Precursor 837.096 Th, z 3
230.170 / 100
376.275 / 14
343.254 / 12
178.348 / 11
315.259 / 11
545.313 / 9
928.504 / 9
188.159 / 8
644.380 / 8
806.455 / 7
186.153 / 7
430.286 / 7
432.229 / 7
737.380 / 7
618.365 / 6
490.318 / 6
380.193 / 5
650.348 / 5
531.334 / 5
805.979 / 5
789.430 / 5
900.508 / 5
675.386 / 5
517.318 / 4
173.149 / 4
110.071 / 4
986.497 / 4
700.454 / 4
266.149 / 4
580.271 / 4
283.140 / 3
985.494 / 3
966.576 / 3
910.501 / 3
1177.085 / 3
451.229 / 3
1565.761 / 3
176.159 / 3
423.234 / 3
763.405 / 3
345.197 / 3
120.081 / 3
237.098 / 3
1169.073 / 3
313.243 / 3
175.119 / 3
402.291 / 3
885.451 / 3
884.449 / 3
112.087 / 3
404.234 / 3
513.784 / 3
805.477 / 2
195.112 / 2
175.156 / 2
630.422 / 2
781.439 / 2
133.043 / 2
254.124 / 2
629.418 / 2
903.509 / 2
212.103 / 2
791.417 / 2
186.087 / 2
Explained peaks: 376.28 = y1 | 490.32 = y2 | 650.35 = y3 | 737.38 = y4 | 884.45 = y5 | 985.49 = y6 | 343.25 = b1 | 430.29 = b2 | 531.33 = b3 | 618.37 = b4 | 675.39 = b5 | 789.43 = b6 | 928.50 = b7-NH3 | 315.26 = a1 | 402.29 = a2 | 266.15 = internal-PPA | 283.14 = internal-PAN | 380.19 = internal-PPAN | 451.23 = internal-PPANA | 580.27 = internal-PPANAE | 112.09 = imm(R-NH3) | 120.08 = imm(F) | 133.04 = imm(C(cam)) | 230.17 = whole tag | 885.45 = y5 M+1 | 986.50 = y6 M+1
Peptide call: (tmt)-LSTSGNRPPANAETFSC(cam)NK(tmt) - high, 99%
Modifications: a TMT 6/10/11-plex tag on the N-terminus, carbamidomethylation on C17 and a TMT 6/10/11-plex tag on K19; Matched intensity: 61%; Backbone bonds with an ion: 12 of 18; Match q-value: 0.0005; Protein match: Structural maintenance of chromosomes flexible hinge domain-containing protein 1 (SMCHD1, A6NHR9); Organism: Homo sapiens; Stretches of unproven order: R7-E13

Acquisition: The study covers Homo sapiens and Mus musculus. The study profiles proteome, phosphoproteome and enriched kinome of estrogen receptor-positive breast cancer patient-derived xenograft tumors, including ESR1 fusion-driven models, to find kinase reprogramming that could be targeted. Tumors were compared in multiplexed TMT experiments with deep fractionation and by targeted kinobead assays. Experimental condition: material: patient-derived xenograft tumor; clinical group: ER-positive breast cancer; fraction: 05. The protease here was trypsin. Instrument used: LTQ Orbitrap. Fragmentation used: HCD.